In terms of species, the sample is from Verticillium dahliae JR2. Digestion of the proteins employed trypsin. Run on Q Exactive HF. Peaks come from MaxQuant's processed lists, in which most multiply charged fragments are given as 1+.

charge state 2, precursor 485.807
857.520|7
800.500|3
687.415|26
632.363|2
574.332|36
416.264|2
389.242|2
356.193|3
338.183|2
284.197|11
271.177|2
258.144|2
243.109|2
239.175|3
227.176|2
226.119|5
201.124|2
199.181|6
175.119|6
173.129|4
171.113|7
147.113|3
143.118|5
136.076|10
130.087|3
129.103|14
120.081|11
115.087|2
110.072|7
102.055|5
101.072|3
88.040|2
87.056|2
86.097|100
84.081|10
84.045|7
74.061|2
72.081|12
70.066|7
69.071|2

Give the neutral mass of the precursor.
Evaluating 2 × (m/z − 1.00728) gives 969.599 Da.

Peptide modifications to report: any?
No, none.

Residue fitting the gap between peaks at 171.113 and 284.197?
The gap comes to 113.084. The residue that fits is leucine or isoleucine (L/I), residue mass 113.084.

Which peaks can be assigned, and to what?
y1 +R 175.12, y3 +QL 416.26, y5 +SA 574.33, y6 +L 687.42, y7 +I 800.50, y8 +G 857.52, b2 +LG 171.11, b3 +I 284.20, y2-NH3 271.18, a2 143.12, internal LS-CO 173.13, internal IL-CO 199.18, internal LS 201.12, internal IL 227.18, imm. Q-NH3 84.05, imm. L/I 86.10, imm. Q 101.07

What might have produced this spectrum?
{"LGILSAQLR": "confident, 99%"}